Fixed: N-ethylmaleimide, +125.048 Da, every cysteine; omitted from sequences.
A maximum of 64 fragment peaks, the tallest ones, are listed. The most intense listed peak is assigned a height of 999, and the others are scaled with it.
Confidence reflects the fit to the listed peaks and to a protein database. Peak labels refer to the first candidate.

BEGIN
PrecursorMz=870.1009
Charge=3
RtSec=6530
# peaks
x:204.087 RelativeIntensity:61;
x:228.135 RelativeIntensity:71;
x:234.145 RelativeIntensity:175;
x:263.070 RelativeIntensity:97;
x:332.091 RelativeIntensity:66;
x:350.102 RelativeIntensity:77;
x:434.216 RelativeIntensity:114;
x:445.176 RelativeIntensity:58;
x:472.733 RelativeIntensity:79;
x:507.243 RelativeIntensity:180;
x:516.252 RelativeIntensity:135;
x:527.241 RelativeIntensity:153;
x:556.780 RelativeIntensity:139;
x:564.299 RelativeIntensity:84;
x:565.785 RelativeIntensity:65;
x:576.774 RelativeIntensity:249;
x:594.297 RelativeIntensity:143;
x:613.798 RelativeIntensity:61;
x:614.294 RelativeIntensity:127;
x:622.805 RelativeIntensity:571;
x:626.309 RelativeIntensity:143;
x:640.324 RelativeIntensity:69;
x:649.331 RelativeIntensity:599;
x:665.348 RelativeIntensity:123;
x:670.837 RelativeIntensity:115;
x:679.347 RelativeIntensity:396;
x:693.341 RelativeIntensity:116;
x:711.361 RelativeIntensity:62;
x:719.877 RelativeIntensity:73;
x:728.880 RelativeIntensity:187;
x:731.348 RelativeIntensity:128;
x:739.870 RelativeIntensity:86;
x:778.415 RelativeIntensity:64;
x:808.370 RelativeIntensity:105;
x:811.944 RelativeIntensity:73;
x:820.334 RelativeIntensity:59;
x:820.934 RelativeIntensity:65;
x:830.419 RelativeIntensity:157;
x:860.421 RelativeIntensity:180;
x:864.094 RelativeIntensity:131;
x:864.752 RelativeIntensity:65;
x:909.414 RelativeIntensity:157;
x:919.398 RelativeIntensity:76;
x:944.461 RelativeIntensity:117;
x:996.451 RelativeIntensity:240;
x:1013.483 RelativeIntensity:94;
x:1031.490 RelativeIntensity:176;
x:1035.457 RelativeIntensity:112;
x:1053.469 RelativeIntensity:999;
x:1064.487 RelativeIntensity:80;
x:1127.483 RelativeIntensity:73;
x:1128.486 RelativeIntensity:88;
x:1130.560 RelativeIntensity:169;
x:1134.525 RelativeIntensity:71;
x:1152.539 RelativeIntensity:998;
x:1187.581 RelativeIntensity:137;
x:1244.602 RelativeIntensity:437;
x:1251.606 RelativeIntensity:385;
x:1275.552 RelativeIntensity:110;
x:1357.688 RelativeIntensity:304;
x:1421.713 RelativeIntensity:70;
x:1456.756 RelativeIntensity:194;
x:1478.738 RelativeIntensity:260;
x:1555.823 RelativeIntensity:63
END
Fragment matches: 234.145 = y2 +SK | 564.299 = y5 +SKD | 693.341 = y6 +E | 808.370 = y7 +D | 909.414 = y8 +T | 996.451 = y9 +S | 1053.469 = y10 +G | 527.241 = y10^2+ | 1152.539 = y11 +V | 576.774 = y11^2+ | 1251.606 = y12 +V | 626.309 = y12^2+ | 1421.713 = y14 +GL | 711.361 = y14^2+ | 1478.738 = y15 +G | 739.870 = y15^2+ | 434.216 = b3 +NYR | 731.348 = b6 +PAE | 830.419 = b7 +V | 944.461 = b8 +N | 472.733 = b8^2+ | 1031.490 = b9 +S | 516.252 = b9^2+ | 1130.560 = b10 +V | 565.785 = b10^2+ | 1187.581 = b11 +G | 594.297 = b11^2+ | 1244.602 = b12 +G | 622.805 = b12^2+ | 1357.688 = b13 +L | 679.347 = b13^2+ | 1456.756 = b14 +V | 728.880 = b14^2+ | 1555.823 = b15 +V | 778.415 = b15^2+ | 1035.457 = y10-H2O | 1134.525 = y11-H2O | 1013.483 = b9-H2O | 507.243 = b9-H2O^2+ | 556.780 = b10-H2O^2+ | 613.798 = b12-H2O^2+ | 614.294 = b12-NH3^2+ | 670.837 = b13-NH3^2+ | 719.877 = b14-H2O^2+ | 864.094 = precursor-H2O^3+ | 228.135 = GGL internal
Putative peptide: NYRPAEVNSVGGLVVGSTDESKDSK
Posterior probability: 0.99
Modifications: none; Error: +1.2 ppm; Share of listed intensity explained: 82%; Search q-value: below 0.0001; From protein: Relative of woc, isoform C (row, A0A0B4KER0); Location: 191-215; Protein's organism: Drosophila melanogaster; Order not shown by the fragments: N1-R3, P4-E6, S21-D23, S24-K25

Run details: Species sampled: Drosophila melanogaster. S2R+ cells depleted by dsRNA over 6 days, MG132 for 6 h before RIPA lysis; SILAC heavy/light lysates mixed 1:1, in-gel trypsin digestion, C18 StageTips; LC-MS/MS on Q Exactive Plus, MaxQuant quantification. Sample details: strain: S2R+; material: cells; genotype: control knockdown (lacZ dsRNA). The proteins underwent trypsin digestion. Peptides were fragmented with HCD and the spectra were recorded on Q Exactive Plus.